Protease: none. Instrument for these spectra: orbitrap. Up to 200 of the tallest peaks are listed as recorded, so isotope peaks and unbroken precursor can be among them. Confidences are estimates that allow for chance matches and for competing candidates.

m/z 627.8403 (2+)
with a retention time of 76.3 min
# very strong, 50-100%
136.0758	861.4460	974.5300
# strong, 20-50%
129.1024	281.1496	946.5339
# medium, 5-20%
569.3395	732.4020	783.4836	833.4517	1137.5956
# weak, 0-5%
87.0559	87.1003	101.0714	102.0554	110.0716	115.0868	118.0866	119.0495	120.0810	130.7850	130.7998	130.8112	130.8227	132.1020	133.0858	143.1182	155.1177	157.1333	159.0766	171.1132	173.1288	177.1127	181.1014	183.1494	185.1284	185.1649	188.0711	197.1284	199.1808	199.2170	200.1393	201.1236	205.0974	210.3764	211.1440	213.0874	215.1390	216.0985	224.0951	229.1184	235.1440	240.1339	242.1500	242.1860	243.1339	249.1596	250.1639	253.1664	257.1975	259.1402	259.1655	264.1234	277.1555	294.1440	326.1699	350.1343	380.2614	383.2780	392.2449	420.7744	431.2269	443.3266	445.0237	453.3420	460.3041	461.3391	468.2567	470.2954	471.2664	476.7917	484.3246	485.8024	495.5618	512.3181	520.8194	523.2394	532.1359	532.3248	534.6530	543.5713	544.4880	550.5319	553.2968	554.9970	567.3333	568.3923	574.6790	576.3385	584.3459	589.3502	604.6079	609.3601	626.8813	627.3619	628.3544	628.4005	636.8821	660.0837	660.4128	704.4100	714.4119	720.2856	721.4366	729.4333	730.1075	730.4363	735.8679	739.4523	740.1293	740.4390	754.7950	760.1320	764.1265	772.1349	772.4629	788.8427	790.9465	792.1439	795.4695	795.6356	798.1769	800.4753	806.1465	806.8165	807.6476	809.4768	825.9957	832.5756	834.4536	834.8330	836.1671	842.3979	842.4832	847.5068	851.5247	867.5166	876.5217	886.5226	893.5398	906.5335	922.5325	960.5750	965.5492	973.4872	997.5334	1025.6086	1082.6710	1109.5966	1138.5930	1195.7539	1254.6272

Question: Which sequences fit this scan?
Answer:
1. RLLEGYEIYV | almost certain, 99%

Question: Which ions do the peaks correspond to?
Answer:
118.0866 y1
281.1496 y2
383.2780 b3
512.3181 b4
569.3395 b5
732.4020 b6
861.4460 b7
431.2269 b7++
974.5300 b8
1137.5956 b9
253.1664 b2-NH3
484.3246 a4
704.4100 a6
833.4517 a7
946.5339 a8
1109.5966 a9
215.1390 LE-CO internal
243.1339 LE internal
249.1596 IY-CO internal
277.1555 IY internal
350.1343 EGY internal
102.0554 imm(E)
136.0758 imm(Y)
250.1639 IY-CO internal M+1
834.4536 a7 M+1
1138.5930 b9 M+1

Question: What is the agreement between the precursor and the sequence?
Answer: theoretical_mz=627.8401; error=+0.4 ppm.

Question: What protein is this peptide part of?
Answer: Mediator of DNA damage checkpoint protein 1 (MDC1, Q14676), residues 1994 to 2003.

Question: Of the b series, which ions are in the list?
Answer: b3, b4, b5, b6, b7, b8 and b9.